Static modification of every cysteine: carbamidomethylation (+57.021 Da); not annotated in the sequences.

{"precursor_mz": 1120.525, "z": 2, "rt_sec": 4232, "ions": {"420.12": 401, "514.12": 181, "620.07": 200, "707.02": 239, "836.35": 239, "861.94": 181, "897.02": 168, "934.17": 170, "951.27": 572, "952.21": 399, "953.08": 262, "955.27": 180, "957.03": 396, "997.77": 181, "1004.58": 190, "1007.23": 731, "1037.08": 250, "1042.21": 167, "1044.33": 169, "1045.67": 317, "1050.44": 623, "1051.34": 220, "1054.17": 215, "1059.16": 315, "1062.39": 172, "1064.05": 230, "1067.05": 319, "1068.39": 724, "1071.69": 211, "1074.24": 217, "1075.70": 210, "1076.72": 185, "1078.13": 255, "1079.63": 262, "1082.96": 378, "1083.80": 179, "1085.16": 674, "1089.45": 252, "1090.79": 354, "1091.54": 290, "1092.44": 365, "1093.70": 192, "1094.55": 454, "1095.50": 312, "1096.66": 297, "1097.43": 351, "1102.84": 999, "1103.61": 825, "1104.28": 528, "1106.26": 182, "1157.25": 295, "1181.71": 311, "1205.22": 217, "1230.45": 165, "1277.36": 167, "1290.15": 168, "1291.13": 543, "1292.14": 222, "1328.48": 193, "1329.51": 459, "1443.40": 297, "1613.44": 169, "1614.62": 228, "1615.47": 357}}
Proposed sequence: VELGDLGNNFMVDESSLGESK
How sure: 99%
Monoisotopic mass: 2239.0314 Da
Explained intensity: 17%
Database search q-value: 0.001
Ions assigned: 420.12 (y4), 514.12 (b5), 620.07 (y6), 836.35 (y8), 951.27 (y9), 952.21 (y9 isotope), 1050.44 (y10), 1051.34 (y10 isotope), 1181.71 (y11), 1328.48 (y12), 1613.44 (y15)

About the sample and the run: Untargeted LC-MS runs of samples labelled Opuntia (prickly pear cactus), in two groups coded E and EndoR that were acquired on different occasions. Digest: trypsin. The data were collected using CID fragmentation. Expect fragment mass errors of up to 0.5 m/z.